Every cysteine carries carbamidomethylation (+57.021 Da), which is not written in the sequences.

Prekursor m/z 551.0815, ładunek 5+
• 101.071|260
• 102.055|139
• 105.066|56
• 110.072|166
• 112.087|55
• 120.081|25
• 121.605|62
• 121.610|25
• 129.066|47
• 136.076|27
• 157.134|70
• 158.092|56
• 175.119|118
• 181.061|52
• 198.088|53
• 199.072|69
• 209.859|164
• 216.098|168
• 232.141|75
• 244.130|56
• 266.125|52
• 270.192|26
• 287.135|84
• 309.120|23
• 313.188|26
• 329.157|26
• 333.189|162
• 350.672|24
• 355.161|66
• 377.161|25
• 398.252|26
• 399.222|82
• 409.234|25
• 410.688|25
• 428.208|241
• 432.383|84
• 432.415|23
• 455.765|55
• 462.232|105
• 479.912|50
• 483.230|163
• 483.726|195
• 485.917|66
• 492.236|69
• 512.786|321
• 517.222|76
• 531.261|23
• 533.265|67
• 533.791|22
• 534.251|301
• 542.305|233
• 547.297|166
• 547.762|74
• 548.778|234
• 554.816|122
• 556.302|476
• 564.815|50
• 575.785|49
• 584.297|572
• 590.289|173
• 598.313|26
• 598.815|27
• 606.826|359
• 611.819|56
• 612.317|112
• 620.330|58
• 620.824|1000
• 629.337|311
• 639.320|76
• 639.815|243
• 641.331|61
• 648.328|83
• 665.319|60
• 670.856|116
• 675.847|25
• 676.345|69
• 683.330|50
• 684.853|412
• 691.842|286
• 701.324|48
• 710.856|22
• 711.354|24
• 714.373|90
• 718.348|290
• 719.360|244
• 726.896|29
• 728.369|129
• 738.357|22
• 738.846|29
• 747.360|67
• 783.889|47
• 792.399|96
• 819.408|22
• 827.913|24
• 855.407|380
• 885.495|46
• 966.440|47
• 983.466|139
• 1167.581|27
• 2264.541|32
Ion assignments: y1 +R = 175.119; y2 +G = 232.141; y3 +T = 333.189; y4 +E = 462.232; y5 +Q = 590.289; y6 +Q = 718.348; y7 +H = 855.407; y7 2+ = 428.208; y8 +Q = 983.466; y8 2+ = 492.236; y9 2+ +L = 548.778; y10 +A = 1167.581; y10 2+ = 584.297; y11 2+ +Q = 648.328; y12 2+ +S = 691.842; b2 +RL = 270.192; b3 +Q = 398.252; b5 +QD = 641.331; b6 2+ +R = 399.222; b7 2+ +L = 455.765; b8 2+ +N = 512.786; b9 2+ +S = 556.302; b10 2+ +E = 620.824; b11 2+ +Q = 684.853; b12 2+ +S = 728.369; b12 3+ = 485.917; b13 2+ +Q = 792.399; b14 2+ +A = 827.913; y1-NH3 = 158.092; y5-NH3 2+ = 287.135; y6-NH3 = 701.324; y6-H2O 2+ = 350.672; y8-NH3 = 966.440; y8-H2O 2+ = 483.230; y8-NH3 2+ = 483.726; y10-NH3 2+ = 575.785; y11-H2O 2+ = 639.320; y11-NH3 2+ = 639.815; y12-NH3 2+ = 683.330; y13-NH3 2+ = 747.360; b9-H2O 2+ = 547.297; b10-H2O 2+ = 611.819; b11-H2O 2+ = 675.847; b11-NH3 2+ = 676.345; b12-H2O 2+ = 719.360; b13-NH3 2+ = 783.889; b14-NH3 2+ = 819.408; internal-QS-H2O = 198.088; internal-QS = 216.098; internal-QH = 266.125; internal-QAL = 313.188; imm Q = 101.071; imm E = 102.055; imm H = 110.072; imm R-NH3 = 112.087; b10-H2O 2+ isotope = 612.317
Top hit: RLQQDRLNSEQSQALQHQQETGR isolated at M+1 (highly likely, 90%)
PTMs: none | Theoretical neutral mass: 2749.3604 Da | Backbone bonds with an ion: 20 of 22 | Organism: Homo sapiens | Residues whose order the peaks leave open: R1-L2, Q4-D5

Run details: The biological source of the sample is Homo sapiens. Recorded for this sample: material: stimulated saliva; extract: LysC and trypsin digest; method: nano-LC C18 reversed phase, Q Exactive HF, top12 DDA HCD. Protease used: trypsin. The experiment used HCD for fragmentation.